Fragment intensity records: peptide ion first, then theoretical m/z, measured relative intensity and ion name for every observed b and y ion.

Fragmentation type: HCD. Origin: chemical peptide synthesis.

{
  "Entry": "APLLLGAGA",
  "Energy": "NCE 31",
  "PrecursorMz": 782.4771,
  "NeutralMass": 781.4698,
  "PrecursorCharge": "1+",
  "x": [147.076,169.097,218.114,275.135,282.181,388.219,395.265,501.303,508.349,565.371,636.408,693.429,711.440],
  "intensity": [0.04,0.22,0.06,0.08,0.81,0.20,1.00,0.11,0.36,0.36,0.29,0.09,0.06],
  "assignment": ["y2","b2","y3","y4","b3","y5","b4","y6","b5","b6","b7","b8","y8"]
}

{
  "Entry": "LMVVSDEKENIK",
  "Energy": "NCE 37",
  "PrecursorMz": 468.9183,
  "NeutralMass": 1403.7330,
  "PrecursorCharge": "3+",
  "x": [147.113,245.132,260.197,316.192,344.200,374.240,380.714,438.227,481.743,503.282,531.277,580.812,631.377,760.420,875.447,962.479,1061.547,1160.616],
  "intensity": [0.39,0.41,0.13,0.02,0.05,0.31,0.10,0.13,0.60,0.42,0.31,0.07,0.31,0.31,0.24,1.00,0.29,0.02],
  "assignment": ["y1","b2","y2","y5^2+","b3","y3","y6^2+","y7^2+","y8^2+","y4","y9^2+","y10^2+","y5","y6","y7","y8","y9","y10"]
}

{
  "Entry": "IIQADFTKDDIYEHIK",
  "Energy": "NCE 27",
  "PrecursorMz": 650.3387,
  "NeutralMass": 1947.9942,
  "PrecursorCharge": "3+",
  "x": [147.113,227.175,260.197,355.234,397.256,526.298,574.285,580.801,631.325,689.362,704.859,762.372,797.891,802.446,845.410,861.920,917.473,918.462,1032.500,1147.563,1160.595,1261.642],
  "intensity": [0.03,0.24,0.03,0.08,0.04,0.03,0.01,0.02,0.04,0.09,0.08,0.14,0.45,0.03,0.03,1.00,0.03,0.25,0.05,0.02,0.02,0.02],
  "assignment": ["y1","b2","y2","b3","y3","y4","b10^2+","y9^2+","y10^2+","y5","y11^2+","y12^2+","y13^2+","y6","b14^2+","y14^2+","y7","y15^2+","y8","b10","y9","y10"]
}

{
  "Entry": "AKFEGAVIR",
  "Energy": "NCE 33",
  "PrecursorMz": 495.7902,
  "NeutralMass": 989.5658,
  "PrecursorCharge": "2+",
  "x": [175.119,200.139,288.203,347.208,387.271,458.309,460.272,476.250,515.330,644.373,703.377,791.441],
  "intensity": [0.15,0.18,0.01,0.07,0.02,0.03,0.13,0.03,0.31,0.34,0.01,1.00],
  "assignment": ["y1","b2","y2","b3","y3","y4","y8^2+","b4","y5","y6","b7","y7"]
}